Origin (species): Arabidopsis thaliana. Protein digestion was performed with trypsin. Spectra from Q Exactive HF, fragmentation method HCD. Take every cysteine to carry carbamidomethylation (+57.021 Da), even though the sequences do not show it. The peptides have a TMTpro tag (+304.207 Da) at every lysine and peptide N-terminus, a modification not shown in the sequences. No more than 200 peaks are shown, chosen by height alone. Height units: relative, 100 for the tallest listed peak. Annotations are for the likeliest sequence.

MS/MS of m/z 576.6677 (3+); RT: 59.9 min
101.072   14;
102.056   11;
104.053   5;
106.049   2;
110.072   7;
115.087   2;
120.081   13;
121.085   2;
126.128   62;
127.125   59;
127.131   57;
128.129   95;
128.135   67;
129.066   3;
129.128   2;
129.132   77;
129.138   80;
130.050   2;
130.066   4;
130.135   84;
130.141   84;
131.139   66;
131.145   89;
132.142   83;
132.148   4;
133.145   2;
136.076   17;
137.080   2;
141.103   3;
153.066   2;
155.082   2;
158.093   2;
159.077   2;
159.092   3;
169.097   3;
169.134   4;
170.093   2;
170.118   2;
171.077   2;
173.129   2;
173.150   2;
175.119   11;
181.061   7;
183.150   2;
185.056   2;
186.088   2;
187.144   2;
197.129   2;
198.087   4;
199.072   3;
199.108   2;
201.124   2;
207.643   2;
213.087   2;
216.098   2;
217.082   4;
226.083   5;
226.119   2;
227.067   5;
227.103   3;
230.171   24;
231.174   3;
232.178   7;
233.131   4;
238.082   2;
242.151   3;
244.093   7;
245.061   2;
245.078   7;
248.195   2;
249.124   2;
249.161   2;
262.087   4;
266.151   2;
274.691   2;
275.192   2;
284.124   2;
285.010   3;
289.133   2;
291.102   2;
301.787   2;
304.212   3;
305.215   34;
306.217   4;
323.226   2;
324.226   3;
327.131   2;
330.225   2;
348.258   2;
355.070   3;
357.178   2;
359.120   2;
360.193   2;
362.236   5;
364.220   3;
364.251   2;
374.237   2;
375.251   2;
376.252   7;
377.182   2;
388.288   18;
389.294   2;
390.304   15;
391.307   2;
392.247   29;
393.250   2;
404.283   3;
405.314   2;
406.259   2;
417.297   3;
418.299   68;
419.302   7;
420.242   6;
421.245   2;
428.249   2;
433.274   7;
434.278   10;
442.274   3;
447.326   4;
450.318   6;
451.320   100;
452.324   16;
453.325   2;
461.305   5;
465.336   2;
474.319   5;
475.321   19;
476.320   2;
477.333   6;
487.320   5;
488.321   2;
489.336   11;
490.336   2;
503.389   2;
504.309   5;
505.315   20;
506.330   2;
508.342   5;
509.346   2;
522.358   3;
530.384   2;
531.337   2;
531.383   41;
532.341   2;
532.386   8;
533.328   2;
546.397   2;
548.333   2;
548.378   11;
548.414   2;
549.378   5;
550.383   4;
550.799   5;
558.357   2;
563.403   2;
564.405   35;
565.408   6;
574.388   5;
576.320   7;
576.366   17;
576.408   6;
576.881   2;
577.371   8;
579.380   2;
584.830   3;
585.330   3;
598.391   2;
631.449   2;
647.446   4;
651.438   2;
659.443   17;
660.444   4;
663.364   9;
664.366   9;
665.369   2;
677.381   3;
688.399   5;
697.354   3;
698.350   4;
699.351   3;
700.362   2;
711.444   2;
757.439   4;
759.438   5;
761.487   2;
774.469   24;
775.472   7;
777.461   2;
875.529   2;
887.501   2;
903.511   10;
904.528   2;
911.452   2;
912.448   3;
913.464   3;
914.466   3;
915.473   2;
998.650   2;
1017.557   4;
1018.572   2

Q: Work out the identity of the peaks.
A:
  101.072 immonium Q
  102.056 immonium E
  104.053 immonium M
  126.128 tag reporter
  127.125 tag reporter
  127.131 tag reporter
  128.129 tag reporter
  128.135 tag reporter
  129.128 tag reporter
  129.132 tag reporter
  129.138 tag reporter
  130.135 tag reporter
  130.141 tag reporter
  131.139 tag reporter
  131.145 tag reporter
  132.142 tag reporter
  132.148 tag reporter
  133.145 tag reporter
  305.215 whole tag
  306.217 whole tag iso1
  357.178 int LQD
  359.120 int DEN
  390.304 a1
  391.307 a1 iso1
  418.299 b1
  419.302 b1 iso1
  451.320 y1
  452.324 y1 iso1
  453.325 y1 iso2
  503.389 a2
  531.383 b2
  532.386 b2 iso1
  546.397 y2-H2O
  564.405 y2
  565.408 y2 iso1
  631.449 a3
  647.446 y3-CH4SO
  659.443 b3
  660.444 b3 iso1
  711.444 y3
  757.439 b4-NH3
  761.487 y4-CH4SO
  774.469 b4
  775.472 b4 iso1
  903.511 b5
  1017.557 b6

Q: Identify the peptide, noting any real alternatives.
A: LLQDENM[Oxidation]LK 0.99